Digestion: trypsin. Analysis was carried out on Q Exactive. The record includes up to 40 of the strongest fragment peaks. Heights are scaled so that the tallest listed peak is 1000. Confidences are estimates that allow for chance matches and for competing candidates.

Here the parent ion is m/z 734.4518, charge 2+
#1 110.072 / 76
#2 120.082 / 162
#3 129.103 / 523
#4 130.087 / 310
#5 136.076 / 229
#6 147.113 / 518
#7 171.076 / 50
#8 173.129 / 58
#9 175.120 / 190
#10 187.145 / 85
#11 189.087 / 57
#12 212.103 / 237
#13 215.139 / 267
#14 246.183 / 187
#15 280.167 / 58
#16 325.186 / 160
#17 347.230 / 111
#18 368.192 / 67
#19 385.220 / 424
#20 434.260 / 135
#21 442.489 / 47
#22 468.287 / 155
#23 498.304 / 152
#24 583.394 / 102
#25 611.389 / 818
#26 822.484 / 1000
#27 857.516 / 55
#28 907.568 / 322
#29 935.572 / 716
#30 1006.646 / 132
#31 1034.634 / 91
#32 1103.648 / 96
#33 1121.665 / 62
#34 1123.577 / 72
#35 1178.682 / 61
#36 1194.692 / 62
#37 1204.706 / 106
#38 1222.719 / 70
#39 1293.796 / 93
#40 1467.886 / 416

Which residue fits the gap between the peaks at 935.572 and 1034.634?
The gap amounts to 99.062; the matching residue is valine (V) at residue mass 99.068.

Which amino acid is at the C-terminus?
Residue: lysine (K).

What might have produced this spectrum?
RLDLIPNLVSTVK [confident, 99%]

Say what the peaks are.
mz,ion
147.113,y1
246.183,y2
347.230,y3
434.260,y4
857.516,y8
385.220,b3
498.304,b4
611.389,b5
822.484,b7
935.572,b8
468.287,b8(2+)
1034.634,b9
1121.665,b10
1222.719,b11
129.103,y1-H2O
130.087,y1-NH3
368.192,b3-NH3
1103.648,b10-H2O
1204.706,b11-H2O
583.394,a5
907.568,a8
1006.646,a9
1467.886,precursor
171.076,ST-H2O internal
189.087,ST internal
212.103,PN internal
325.186,IPN internal

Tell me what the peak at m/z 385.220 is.
The ion observed at m/z 385.220 is b3. It represents the first 3 residues (RLD), charge 1+.

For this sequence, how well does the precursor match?
The m/z should be 734.4483 in theory, so the error is +4.8 ppm.

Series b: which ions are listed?
b3, b4, b5, b7, b8, b9, b10 and b11.

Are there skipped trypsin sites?
Yes: after R1 (1 in all).